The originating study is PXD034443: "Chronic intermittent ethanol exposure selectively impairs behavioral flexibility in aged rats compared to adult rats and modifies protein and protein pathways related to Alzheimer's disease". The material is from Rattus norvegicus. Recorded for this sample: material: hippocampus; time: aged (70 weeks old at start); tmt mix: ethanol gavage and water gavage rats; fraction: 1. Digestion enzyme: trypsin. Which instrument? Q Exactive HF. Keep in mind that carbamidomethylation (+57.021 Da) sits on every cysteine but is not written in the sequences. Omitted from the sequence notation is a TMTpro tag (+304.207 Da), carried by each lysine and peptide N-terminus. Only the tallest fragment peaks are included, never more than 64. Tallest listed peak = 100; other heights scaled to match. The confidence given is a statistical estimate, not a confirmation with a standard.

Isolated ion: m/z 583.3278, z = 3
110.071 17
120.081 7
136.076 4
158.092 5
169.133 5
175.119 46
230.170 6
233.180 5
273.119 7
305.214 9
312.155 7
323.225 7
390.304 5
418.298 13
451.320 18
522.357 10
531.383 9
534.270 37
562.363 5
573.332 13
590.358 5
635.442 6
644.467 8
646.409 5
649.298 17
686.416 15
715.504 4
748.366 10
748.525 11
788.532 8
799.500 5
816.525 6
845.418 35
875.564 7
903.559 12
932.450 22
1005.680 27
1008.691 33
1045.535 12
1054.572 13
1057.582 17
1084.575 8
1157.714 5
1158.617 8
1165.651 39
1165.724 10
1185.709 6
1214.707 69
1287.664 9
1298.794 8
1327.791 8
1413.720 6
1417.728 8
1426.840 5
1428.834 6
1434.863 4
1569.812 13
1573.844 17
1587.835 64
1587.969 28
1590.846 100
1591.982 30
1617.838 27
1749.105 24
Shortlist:
#1 REILSPVDIMDR (0.99)
Modified residues: only the fixed ones
Elemental formula: C69[13C]7H131N19[15N]2O23S
Error: -0.4 ppm
Share of listed intensity explained: 39%
Bonds covered: 10 of 11
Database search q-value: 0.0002
Order taken from the database: M10-D11
Annotation: 175.12 = y1, 534.27 = y4, 649.30 = y5, 748.37 = y6, 845.42 = y7, 932.45 = y8, 1045.54 = y9, 1158.62 = y10, 1287.66 = y11, 590.36 = b2, 816.53 = b4, 903.56 = b5, 1214.71 = b8, 1327.79 = b9, 1573.84 = b11, 158.09 = y1-NH3, 273.12 = y2-NH3, 573.33 = b2-NH3, 686.42 = b3-NH3, 799.50 = b4-NH3, 562.36 = a2, 788.53 = a4, 875.56 = a5, 312.16 = int PVD, 305.21 = intact tag